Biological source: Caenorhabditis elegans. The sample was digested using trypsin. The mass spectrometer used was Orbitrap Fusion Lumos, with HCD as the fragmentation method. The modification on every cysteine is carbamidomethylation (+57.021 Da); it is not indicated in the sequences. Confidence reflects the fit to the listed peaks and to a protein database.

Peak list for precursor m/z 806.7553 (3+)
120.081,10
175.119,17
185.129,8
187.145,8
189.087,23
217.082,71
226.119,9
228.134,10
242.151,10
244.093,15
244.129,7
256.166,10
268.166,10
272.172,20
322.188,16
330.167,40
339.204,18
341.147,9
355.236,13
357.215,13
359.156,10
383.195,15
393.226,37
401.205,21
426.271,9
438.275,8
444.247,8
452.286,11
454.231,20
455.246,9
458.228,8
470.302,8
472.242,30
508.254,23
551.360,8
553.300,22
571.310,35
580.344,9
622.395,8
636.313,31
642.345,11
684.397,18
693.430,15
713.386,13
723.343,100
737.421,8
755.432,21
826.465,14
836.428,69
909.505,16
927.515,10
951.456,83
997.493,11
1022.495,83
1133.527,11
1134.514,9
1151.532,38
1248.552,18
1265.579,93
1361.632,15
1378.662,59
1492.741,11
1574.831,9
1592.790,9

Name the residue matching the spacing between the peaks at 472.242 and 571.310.
The observed gap, 99.068, agrees with the residue mass of valine (V), 99.068.

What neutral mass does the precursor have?
Take the m/z, subtract 1.00728, multiply what remains by 3, and you get 2417.244 Da.

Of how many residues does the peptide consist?
23 residues long.

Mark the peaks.
723.34 y6, 1265.58 y11, 1022.50 y9, 951.46 y8, 217.08 b2, 836.43 y7, 1378.66 y12, 330.17 b3, 1151.53 y10, 393.23 y3, 571.31 b6, 636.31 y5, 472.24 b5, 508.25 y4, 189.09 a2, 553.30 b6-H2O, 401.21 b4, 755.43 b8, 454.23 b5-H2O, 1248.55 y11-NH3, 684.40 b7, 175.12 y1, 322.19 y2, 909.51 b10-H2O, 383.20 b4-H2O, 244.09 int NE, 1361.63 y12-NH3, 826.47 b9, 357.22 int LAAT, 355.24 int IAAV, 1133.53 y10-H2O, 927.52 b10, 120.08 F immonium, 256.17 int IAA, 228.13 int LN, 242.15 int AAV, 1592.79 y14, 226.12 int AAT-H2O, 1134.51 y10-NH3, 185.13 int IA, 444.25 a5, 737.42 b8-H2O, 244.13 int AAT

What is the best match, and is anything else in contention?
1) SEIAAVLAATILNEADLSQDAFR	confident

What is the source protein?
Coatomer subunit epsilon (cope-1, O62246), residues 102 to 124.

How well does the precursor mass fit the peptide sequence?
Calculation gives m/z 806.7552, hence an error of +0.1 ppm.